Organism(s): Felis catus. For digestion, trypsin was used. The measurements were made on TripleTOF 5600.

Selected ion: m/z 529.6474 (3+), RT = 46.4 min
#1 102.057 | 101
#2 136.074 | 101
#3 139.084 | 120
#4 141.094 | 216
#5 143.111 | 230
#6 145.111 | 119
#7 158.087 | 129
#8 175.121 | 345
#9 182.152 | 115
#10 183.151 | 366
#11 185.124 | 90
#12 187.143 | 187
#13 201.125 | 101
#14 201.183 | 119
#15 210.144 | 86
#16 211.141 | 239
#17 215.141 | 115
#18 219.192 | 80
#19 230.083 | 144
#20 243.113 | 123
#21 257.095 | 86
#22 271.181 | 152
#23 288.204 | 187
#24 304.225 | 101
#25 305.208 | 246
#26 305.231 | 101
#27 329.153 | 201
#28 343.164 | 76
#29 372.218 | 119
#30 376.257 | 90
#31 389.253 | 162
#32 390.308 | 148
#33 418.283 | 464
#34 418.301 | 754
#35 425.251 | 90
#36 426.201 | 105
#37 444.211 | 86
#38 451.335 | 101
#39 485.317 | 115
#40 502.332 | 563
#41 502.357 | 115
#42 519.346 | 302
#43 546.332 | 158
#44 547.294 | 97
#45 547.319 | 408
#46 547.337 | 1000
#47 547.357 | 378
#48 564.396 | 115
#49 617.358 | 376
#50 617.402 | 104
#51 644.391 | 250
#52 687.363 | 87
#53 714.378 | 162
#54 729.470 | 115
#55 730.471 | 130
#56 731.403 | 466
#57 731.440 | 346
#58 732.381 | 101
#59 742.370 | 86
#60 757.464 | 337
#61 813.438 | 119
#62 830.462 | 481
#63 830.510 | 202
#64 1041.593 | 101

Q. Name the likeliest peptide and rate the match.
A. [iTRAQ8plex]-LEPLVNDLTLR
Probability: 99%

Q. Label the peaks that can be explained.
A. 547.337: b2 | 418.301: b1 | 502.332: y4 | 830.462: y7 | 731.403: y6 | 617.358: y5 | 175.121: y1 | 757.464: b4 | 519.346: a2 | 644.391: b3 | 288.204: y2 | 389.253: y3 | 714.378: y6-17 | 271.181: y2-17 | 390.308: a1 | 372.218: y3-17 | 813.438: y7-17 | 485.317: y4-17 | 444.211: internal NDLT | 343.164: internal NDL

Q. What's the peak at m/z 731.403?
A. Assignment for m/z 731.403: y6, i.e. the last 6 residues (NDLTLR), charge 1+.